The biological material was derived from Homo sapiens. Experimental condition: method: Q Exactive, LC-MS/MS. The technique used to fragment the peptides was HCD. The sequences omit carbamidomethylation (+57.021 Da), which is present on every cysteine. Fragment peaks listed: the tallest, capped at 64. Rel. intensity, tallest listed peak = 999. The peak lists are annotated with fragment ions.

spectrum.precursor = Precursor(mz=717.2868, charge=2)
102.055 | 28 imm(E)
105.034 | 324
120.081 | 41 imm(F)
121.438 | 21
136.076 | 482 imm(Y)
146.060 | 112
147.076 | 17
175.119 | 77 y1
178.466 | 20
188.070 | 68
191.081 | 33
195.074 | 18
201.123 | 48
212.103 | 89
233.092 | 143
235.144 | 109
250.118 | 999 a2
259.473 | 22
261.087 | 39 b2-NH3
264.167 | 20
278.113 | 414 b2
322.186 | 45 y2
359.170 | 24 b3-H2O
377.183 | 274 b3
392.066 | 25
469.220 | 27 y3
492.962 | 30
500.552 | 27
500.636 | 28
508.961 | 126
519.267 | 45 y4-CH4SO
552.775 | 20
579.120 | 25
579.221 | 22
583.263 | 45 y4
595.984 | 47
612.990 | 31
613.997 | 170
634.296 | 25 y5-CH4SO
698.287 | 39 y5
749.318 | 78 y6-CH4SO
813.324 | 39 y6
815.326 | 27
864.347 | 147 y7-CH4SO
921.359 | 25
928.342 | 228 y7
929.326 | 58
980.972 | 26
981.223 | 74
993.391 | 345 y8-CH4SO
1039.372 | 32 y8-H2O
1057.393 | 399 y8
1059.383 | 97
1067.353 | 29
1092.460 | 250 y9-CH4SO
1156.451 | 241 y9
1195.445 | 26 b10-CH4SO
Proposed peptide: NYVEDDDNM(ox)FR [confident, 99%]
Formula: C59H84N16O24S; Calculated monoisotopic mass: 1432.5565 Da; Share of listed intensity explained: 69%; Observed mass: 1432.559 Da; Order taken from the database: N1-Y2